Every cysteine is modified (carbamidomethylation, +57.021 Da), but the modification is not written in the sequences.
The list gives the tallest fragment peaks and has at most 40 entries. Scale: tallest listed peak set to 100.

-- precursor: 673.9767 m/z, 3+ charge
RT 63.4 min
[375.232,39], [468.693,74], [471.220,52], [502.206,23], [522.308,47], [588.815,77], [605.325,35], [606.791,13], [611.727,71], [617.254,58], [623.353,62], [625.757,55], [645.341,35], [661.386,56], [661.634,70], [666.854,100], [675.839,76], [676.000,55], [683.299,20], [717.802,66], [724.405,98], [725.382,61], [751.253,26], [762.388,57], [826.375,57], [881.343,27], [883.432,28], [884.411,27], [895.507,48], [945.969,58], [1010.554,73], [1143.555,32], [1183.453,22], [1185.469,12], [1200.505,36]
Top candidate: YNHTYSDMNGITTFISR (90%)
Modifications: none
Chemical formula: C88H130N24O29S
Monoisotopic mass: 2018.9156 Da
Error: -3.6 ppm
Intensity explained: 17%
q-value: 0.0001
From protein: Por secretion system C-terminal sorting domain-containing protein (SAMN05444388_105136, A0A1M5NVC3)
Position in protein: 291-307
Protein's organism: Flavobacterium johnsoniae
Observed mass: 2018.908 Da
Peak labels: 375.23 y3, 522.31 y4, 623.35 y5, 724.41 y6, 881.34 b7, 1183.45 b10

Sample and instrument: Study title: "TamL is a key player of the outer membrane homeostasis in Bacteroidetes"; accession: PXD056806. The sample originates from Flavobacterium johnsoniae. Conditions of this sample: medium: CYE medium. Enzyme used for proteolysis: trypsin. Measured on timsTOF Pro.